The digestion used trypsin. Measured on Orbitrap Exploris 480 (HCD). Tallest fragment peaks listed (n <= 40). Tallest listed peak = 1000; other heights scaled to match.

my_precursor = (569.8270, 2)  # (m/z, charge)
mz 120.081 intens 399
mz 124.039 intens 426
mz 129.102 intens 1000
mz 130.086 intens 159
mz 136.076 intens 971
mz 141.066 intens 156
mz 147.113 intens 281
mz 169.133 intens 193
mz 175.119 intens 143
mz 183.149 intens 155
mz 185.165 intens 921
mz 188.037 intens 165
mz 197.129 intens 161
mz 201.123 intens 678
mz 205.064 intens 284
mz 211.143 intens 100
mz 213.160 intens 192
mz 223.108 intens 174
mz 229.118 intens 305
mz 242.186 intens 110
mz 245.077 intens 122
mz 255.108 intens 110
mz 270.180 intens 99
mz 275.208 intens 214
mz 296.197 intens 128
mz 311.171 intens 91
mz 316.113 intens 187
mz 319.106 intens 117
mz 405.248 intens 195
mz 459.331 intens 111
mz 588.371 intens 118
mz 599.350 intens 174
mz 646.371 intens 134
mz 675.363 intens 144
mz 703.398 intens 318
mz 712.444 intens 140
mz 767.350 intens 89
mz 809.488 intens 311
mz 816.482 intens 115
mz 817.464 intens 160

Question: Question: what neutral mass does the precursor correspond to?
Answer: 1137.639 Da, where the mass equals 2 times (m/z − 1.00728).

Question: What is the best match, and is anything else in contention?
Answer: DITPLLQNPK - 99%

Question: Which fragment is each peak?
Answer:
  129.102 y1-H2O
  130.086 y1-NH3
  147.113 y1
  201.123 a2
  229.118 b2
  405.248 y7++
  599.350 y5
  712.444 y6
  809.488 y7
Likely interfering peptide: LVGM[Oxidation]NPVVVHGGGPQIDEALKK, charge 4, m/z 569.31; its peaks: b2 213.160, b3 270.180, y2 275.208, y4 459.331, y5 588.371, y6 703.398, y7 816.482